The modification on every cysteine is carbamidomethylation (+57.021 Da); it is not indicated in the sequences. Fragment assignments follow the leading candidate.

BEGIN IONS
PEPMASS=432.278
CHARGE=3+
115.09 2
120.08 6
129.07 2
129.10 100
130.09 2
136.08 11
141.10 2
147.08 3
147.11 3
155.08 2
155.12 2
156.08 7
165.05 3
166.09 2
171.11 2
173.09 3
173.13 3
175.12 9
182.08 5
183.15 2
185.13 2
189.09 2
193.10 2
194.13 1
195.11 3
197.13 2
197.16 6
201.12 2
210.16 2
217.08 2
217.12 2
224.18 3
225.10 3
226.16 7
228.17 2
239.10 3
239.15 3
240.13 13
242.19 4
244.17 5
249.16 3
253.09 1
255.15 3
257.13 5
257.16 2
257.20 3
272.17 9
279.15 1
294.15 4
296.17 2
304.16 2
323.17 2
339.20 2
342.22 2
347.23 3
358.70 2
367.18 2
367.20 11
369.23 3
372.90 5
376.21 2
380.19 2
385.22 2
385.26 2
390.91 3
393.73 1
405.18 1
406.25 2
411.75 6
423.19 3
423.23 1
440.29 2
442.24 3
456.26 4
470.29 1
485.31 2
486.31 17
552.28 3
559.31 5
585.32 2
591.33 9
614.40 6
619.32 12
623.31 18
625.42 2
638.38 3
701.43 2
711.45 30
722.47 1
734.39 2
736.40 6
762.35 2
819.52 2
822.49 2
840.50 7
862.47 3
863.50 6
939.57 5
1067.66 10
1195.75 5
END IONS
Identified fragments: {"y1 +R": 175.12, "y2 +P": 272.17, "y3 +I": 385.26, "y4 +T": 486.31, "y5 +K": 614.40, "y6 +P": 711.45, "y7 +E": 840.50, "y8 +V": 939.57, "y8^2+": 470.29, "y9 +K": 1067.66, "y10 +K": 1195.75, "b2 +VK": 228.17, "y2-17": 255.15, "y6-18^2+": 347.23, "y7-18": 822.49, "y7-18^2+": 411.75, "b2-18": 210.16, "PKTI internal": 440.29, "KKVE internal": 485.31}
Candidate peptides: {"VKKVEPKTIPR": "99%"}
Share of listed intensity explained: 25%
Cleavages seen: 10 of 10
Source protein: Nucleolin homolog 1 (nucl-1, O45181)
Organism: Caenorhabditis elegans

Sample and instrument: The sample comes from Caenorhabditis elegans. Meiotic nuclei isolated from young adults; anti-HA immunoprecipitation of SYP-4::HA, SDS-PAGE, in-gel trypsin or chymotrypsin digestion; nanoLC C18 (HSS T3) coupled to Orbitrap Fusion Lumos, positive mode, data-dependent MS/MS; Mascot search with phospho (STY). The sample: strain: syp-4::ha(ie29); gfp::cosa-1(meIs8); genotype: HA-tagged SYP-4, GFP-tagged COSA-1; material: meiotic nuclei from germline; time: young adult (48 hours after L1); medium: peptone-enriched nematode growth medium with E. coli OP50; treatment: bait: anti-HA antibody (SYP-4::HA); extract: anti-HA immunoprecipitation, in-gel digestion. Digestion protease: chymotrypsin.